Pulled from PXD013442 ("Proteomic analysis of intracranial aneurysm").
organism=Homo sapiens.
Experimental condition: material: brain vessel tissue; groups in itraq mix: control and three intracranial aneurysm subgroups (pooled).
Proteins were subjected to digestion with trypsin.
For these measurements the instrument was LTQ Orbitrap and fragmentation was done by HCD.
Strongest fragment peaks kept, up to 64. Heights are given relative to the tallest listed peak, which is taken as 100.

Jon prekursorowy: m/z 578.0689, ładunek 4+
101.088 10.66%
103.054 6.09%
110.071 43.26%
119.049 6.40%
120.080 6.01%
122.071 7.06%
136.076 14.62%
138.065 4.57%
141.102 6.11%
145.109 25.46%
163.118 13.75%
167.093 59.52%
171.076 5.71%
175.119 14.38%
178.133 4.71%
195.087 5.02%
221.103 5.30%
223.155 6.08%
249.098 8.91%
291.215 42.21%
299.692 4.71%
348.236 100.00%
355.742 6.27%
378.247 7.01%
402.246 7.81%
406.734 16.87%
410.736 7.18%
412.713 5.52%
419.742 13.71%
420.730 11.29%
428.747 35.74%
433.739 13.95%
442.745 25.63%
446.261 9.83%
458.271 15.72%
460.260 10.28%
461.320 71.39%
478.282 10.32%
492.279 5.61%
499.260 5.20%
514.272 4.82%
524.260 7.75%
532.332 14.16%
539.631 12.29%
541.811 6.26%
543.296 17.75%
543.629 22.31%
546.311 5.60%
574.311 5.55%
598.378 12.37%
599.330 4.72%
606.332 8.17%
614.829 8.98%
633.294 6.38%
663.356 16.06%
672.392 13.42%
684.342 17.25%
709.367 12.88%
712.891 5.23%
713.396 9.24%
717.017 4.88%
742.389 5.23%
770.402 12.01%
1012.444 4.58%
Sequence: [iTRAQ4plex]-K[iTRAQ4plex]DGTH[Carbamidomethyl]VVENVDATHIGK[iTRAQ4plex] 0.75
Fragment matches:
- 110.071: immonium H
- 145.109: tag ion
- 291.215: y1
- 299.692: y4(2+)
- 348.236: y2
- 433.739: b5-H2O(2+)
- 442.745: b5(2+)
- 461.320: y3
- 492.279: b6(2+)
- 532.332: b2
- 541.811: b7(2+)
- 574.311: y14(3+)
- 598.378: y4
- 606.332: b8(2+)
- 663.356: b9(2+)
- 672.392: b4-H2O
- 712.891: b10(2+)
- 713.396: y12(2+)
- 770.402: b11(2+)